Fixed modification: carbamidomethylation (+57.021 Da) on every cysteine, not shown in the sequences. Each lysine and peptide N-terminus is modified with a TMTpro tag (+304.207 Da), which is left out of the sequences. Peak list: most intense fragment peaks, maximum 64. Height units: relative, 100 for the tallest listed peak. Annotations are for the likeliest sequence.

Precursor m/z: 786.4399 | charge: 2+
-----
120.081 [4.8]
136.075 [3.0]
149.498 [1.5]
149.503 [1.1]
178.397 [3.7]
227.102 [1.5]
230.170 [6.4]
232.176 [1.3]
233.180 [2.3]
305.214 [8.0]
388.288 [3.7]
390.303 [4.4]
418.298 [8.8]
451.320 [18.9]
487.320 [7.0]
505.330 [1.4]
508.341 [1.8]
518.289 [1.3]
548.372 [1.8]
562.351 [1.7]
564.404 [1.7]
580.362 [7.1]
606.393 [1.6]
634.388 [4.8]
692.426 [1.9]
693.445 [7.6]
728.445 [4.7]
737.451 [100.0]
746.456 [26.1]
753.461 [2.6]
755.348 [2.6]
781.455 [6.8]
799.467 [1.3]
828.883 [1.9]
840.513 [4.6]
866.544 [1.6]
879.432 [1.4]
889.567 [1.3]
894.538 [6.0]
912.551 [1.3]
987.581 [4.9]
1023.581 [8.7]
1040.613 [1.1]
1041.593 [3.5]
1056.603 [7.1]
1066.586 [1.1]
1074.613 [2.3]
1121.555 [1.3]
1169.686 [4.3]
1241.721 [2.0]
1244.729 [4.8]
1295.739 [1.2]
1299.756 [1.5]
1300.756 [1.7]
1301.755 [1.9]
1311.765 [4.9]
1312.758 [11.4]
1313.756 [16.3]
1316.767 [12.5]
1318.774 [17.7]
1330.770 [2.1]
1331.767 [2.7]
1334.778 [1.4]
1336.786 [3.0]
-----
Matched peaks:
451.32 y1 +K
580.36 y2 +E
693.45 y3 +L
840.51 y4 +F
987.58 y5 +F
418.30 b1 +I
879.43 b4 +S[+79.9663]FF
1121.56 b6 +LE
562.35 y2-H2O
1056.60 y6-H3PO4
487.32 b2-H3PO4
634.39 b3-H3PO4
781.46 b4-H3PO4
894.54 b5-H3PO4
1023.58 b6-H3PO4
390.30 a1
737.45 precursor-H3PO4^2+
120.08 immonium F
305.21 tag ion
Proposed sequence: IS[+79.9663]FFLEK [confident]
Modified residues: phosphorylation on S2
Molecular formula: C60[13C]14H117N10[15N]4O20P
Calculated mass: 1570.8657 Da
Precursor mass error: -0.3 ppm
Intensity explained: 55%
Bond coverage: 6 of 6
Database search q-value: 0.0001
Protein: Sororin (CDCA5, Q96FF9)
Residues: 82-88
Protein's organism: Homo sapiens
Neutral mass: 1570.865 Da
Order not fixed by the main ion series: none

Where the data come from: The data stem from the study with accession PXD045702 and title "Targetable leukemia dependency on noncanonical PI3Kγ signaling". Origin (species): Homo sapiens. Digestion protease: trypsin. How were the spectra acquired? On Orbitrap Fusion Lumos, using HCD.